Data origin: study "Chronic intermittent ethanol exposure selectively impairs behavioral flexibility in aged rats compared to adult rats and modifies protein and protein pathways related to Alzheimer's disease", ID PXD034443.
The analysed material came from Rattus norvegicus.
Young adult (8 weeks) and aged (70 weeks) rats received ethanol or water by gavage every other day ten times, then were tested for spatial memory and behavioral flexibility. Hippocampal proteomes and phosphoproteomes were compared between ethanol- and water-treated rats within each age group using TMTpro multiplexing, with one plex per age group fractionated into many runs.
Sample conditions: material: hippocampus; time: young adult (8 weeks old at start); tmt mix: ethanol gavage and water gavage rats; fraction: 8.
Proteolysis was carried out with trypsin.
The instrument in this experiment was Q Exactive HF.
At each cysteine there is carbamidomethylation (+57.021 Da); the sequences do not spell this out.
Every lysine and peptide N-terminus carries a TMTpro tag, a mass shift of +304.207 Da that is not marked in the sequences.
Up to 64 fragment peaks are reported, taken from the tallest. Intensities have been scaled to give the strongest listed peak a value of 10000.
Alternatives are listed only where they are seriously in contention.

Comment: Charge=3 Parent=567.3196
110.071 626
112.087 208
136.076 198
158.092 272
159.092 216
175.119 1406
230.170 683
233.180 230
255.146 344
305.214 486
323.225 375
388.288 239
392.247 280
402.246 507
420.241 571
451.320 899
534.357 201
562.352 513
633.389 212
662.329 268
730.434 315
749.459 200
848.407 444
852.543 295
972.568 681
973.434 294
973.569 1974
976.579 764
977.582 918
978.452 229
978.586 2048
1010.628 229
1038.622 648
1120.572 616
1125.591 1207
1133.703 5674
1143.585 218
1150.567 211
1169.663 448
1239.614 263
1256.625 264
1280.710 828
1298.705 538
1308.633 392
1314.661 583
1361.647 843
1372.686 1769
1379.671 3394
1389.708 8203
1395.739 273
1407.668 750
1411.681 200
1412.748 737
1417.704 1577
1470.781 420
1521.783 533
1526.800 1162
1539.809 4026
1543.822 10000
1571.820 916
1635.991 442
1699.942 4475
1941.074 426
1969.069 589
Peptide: DKWMENLR
Confidence in the match: 90%
Modifications: only the fixed ones | Theoretical neutral mass: 1698.9373 Da | Precursor error: -0.2 ppm | Explained intensity: 18% | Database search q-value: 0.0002 | Measured neutral mass: 1698.937 Da | Residues the ladder does not order: none
Peak labels:
| m/z | ion |
|---|---|
| 1699.942 | precursor |
| 175.119 | y1 |
| 1280.710 | y7 |
| 1412.748 | b6 |
| 1038.622 | b3 |
| 420.241 | b1 |
| 1298.705 | b5 |
| 402.246 | y3 |
| 305.214 | cleaved tag |
| 1169.663 | b4 |
| 848.407 | y6 |
| 852.543 | b2 |
| 392.247 | a1 |
| 158.092 | y1-17 |
| 662.329 | y5 |
| 1010.628 | a3 |
| 159.092 | imm W |
| 112.087 | imm R-17 |